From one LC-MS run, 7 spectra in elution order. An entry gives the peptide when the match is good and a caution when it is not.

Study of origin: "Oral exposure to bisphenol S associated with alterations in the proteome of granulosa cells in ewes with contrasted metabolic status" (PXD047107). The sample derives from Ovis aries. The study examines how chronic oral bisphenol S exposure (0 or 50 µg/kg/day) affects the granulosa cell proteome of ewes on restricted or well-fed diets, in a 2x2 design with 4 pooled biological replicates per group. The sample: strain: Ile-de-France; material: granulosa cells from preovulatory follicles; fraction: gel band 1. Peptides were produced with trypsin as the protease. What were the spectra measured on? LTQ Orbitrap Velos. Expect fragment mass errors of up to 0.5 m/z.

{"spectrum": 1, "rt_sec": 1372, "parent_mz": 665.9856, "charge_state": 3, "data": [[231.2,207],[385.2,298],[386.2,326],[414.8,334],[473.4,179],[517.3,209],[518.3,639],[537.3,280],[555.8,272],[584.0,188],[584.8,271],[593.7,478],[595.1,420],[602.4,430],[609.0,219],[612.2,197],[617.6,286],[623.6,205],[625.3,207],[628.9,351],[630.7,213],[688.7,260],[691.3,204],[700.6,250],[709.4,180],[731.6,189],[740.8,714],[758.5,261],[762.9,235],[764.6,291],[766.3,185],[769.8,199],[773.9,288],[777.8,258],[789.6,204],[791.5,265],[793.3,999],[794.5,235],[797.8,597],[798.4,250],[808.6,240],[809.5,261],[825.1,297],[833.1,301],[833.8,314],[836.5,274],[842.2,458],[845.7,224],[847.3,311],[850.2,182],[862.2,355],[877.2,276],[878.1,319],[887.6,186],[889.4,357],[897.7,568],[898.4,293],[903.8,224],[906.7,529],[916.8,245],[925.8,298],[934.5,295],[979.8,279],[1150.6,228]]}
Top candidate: ALEHKVDLEDYKNQQK with a calcium ion in place of two protons (+37.947 Da); the site is not settled
Conf.: 90%
Close rivals: nothing close
Interpreted peaks:
517.3  y4
808.6  y6
602.4  y9²⁺
709.4  y11²⁺
473.4  y11³⁺
842.2  y13²⁺
906.7  y14²⁺
793.3  b7
518.3  b9²⁺
595.1  b10²⁺
740.8  b12²⁺
797.8  b13²⁺
925.8  b15²⁺
617.6  b15³⁺
385.2  y3-H2O
791.5  y6-NH3

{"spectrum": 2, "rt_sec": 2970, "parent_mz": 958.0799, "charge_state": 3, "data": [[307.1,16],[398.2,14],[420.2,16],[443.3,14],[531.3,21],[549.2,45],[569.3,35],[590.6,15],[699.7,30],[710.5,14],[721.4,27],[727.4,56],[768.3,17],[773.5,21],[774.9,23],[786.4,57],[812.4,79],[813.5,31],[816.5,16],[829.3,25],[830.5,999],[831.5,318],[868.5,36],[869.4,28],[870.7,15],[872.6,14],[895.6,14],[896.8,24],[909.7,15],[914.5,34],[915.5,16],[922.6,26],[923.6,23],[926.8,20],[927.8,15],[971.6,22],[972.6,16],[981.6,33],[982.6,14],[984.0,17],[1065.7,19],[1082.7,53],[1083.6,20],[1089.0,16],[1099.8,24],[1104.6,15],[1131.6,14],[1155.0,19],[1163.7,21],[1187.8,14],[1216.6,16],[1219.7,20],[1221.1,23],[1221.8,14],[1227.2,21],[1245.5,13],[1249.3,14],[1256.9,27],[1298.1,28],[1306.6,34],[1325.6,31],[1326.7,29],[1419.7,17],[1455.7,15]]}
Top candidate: TC[Carbamidomethyl]VADESHAGC[Carbamidomethyl]DKSLHTLFGDELC[Carbamidomethyl]K and a sodium ion in place of a proton (+21.982 Da), position not fixed by the fragments
Conf.: 90%
Close rivals: nothing close
Interpreted peaks:
721.4  y6
868.5  y7
981.6  y8
1082.7  y9
1219.7  y10
1163.7  y20²⁺
1221.1  y21²⁺
1256.9  y22²⁺
922.6  b8
1325.6  b12
727.4  b13²⁺
1227.2  b22²⁺
531.3  y4-H2O
982.6  y8 M+1
1083.6  y9 M+1
1326.7  b12 M+1

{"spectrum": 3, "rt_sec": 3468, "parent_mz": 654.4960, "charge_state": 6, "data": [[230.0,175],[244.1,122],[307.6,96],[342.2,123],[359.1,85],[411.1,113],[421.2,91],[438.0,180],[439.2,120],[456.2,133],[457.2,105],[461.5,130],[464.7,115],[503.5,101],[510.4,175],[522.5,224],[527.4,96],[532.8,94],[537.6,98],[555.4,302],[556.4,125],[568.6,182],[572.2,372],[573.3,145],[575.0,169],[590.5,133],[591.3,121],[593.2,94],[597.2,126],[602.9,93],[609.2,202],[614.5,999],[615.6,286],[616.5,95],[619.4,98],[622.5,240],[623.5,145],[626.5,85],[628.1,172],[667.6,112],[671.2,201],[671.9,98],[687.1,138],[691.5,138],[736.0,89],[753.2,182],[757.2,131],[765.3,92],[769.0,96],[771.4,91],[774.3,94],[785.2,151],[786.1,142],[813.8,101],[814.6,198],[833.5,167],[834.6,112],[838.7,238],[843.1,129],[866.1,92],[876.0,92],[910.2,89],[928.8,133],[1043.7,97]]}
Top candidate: DNENVVNEYSSHLEKHQLYIHETVN[Deamidated]SNIPTKLR
Conf.: 80%
Close rivals: nothing close
Interpreted peaks:
614.5  y5
421.2  y7²⁺
464.7  y8²⁺
622.5  y11²⁺
230.0  b2
359.1  b3
572.2  b5
671.2  b6
785.2  b7
573.3  b5 M+1
615.6  y5 M+1

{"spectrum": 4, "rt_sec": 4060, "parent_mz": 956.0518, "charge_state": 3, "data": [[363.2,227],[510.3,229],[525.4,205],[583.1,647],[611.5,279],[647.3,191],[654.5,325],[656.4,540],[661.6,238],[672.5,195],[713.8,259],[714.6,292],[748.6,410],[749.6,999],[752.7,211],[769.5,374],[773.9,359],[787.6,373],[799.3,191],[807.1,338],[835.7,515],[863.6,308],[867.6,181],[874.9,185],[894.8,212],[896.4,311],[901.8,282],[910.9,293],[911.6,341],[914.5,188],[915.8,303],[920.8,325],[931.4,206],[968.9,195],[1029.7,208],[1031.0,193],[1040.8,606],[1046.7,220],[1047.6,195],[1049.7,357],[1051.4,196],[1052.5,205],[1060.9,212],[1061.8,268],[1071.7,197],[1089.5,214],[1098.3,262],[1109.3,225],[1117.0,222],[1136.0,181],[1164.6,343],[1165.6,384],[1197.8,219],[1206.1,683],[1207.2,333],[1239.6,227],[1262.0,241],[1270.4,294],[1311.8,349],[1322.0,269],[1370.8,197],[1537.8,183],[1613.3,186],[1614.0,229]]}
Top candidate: EVVKSEDGSDC[Trioxidation]GDADFDWDHTFSTR
Conf.: 90%
Close rivals: nothing close
Molecular formula: C118H168N32O50S
Interpreted peaks:
510.3  y4
611.5  y5
748.6  y6
863.6  y7
1049.7  y8
1164.6  y9
583.1  y9²⁺
1311.8  y10
656.4  y10²⁺
749.6  y12²⁺
807.1  y13²⁺
835.7  y14²⁺
910.9  y15²⁺
968.9  y16²⁺
1040.8  y18²⁺
1098.3  y19²⁺
1206.1  y21²⁺
1270.4  y22²⁺
672.5  b6
787.6  b7
1046.7  b10
654.5  b6-H2O
1029.7  b10-NH3
1537.8  b15-H2O
525.4  y8²⁺ or b5-H2O
769.5  b7-H2O or b15-H2O²⁺

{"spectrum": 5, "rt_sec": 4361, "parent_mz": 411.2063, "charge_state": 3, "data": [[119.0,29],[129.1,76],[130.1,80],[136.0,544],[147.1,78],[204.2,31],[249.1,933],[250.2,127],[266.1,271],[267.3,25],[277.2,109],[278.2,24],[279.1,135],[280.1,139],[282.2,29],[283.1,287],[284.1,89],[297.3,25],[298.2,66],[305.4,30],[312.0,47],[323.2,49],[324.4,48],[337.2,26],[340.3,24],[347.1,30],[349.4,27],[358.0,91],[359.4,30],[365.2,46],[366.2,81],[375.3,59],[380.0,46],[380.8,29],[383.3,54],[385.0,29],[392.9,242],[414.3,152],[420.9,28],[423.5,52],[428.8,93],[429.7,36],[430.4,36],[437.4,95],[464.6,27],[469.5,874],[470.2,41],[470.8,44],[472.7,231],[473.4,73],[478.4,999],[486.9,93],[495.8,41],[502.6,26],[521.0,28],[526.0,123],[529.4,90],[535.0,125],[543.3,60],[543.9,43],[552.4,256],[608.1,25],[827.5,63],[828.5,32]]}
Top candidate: YLPAFENVLK with a calcium ion in place of two protons (+37.947 Da) (unlocalised)
Conf.: 90%
Close rivals: nothing close
Interpreted peaks:
147.1  y1
359.4  y3
473.4  y4
478.4  y8²⁺
535.0  y9²⁺
277.2  b2
437.4  b7²⁺
486.9  b8²⁺
130.1  y1-NH3
469.5  y8-H2O²⁺
249.1  a2
136.0  Imm-Y

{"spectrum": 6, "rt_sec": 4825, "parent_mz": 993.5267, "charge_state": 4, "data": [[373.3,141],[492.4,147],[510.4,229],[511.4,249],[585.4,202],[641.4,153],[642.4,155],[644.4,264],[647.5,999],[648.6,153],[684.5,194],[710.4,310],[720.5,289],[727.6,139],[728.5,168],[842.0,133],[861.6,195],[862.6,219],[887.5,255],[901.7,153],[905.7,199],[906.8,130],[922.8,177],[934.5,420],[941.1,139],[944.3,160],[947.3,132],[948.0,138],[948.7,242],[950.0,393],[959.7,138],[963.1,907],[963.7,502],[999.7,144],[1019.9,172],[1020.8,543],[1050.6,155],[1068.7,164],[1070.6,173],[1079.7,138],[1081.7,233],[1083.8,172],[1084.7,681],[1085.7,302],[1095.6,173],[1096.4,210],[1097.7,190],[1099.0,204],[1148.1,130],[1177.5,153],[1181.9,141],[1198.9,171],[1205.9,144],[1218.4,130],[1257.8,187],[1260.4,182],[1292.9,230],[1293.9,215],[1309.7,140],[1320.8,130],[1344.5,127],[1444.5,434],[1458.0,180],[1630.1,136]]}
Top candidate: LVEVDQDWVPGNVGTSLYVRPVLIGNEPSLGVGHPTR with an M+1 precursor
Conf.: 70%
Close rivals: LVEVDQDWVPGN[Deamidated]VGTSLYVRPVLIGNEPSLGVGHPTR, 15%
Interpreted peaks (top candidate):
373.3  y3
510.4  y4
1020.8  y10
1320.8  y13
950.0  y18²⁺
999.7  y19²⁺
963.1  y28³⁺
684.5  b6
1084.7  b9
492.4  y4-H2O
1260.4  y24²⁺ or b23-H2O²⁺
1085.7  b9 M+1

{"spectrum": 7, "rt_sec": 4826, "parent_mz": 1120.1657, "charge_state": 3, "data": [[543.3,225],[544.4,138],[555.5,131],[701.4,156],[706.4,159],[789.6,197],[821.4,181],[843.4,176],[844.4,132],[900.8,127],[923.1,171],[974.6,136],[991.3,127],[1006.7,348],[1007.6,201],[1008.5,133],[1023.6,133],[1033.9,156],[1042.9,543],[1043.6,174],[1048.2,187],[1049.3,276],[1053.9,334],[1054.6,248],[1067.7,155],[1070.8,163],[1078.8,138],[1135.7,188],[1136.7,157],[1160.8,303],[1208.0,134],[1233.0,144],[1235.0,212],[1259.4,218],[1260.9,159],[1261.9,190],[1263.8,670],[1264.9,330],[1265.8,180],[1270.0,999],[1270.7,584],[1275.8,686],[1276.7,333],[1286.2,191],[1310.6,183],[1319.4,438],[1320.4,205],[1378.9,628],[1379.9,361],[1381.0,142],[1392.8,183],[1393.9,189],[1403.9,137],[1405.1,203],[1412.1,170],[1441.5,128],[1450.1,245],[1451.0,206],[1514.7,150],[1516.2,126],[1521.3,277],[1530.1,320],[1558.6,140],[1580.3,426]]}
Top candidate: TVMENFVAFVDKC[Carbamidomethyl]C[Carbamidomethyl]AADDKEGC[Carbamidomethyl]FVLEGPK plus a sodium ion in place of a proton (+21.982 Da), site not determined
Conf.: 90%
Close rivals: nothing close
Interpreted peaks:
543.3  y5
789.6  y7
1006.7  y9
1135.7  y10
1263.8  y11
1378.9  y12
1042.9  y18²⁺
1160.8  y20²⁺
1270.0  y22²⁺
1319.4  y23²⁺
1392.8  y24²⁺
1450.1  y25²⁺
1053.9  y27³⁺
821.4  b7
1275.8  b11
1403.9  b12
991.3  b17²⁺
1530.1  b26²⁺
1558.6  b27²⁺
1007.6  y9 M+1
1136.7  y10 M+1
1264.9  y11 M+1
1276.7  b11 M+1
1379.9  y12 M+1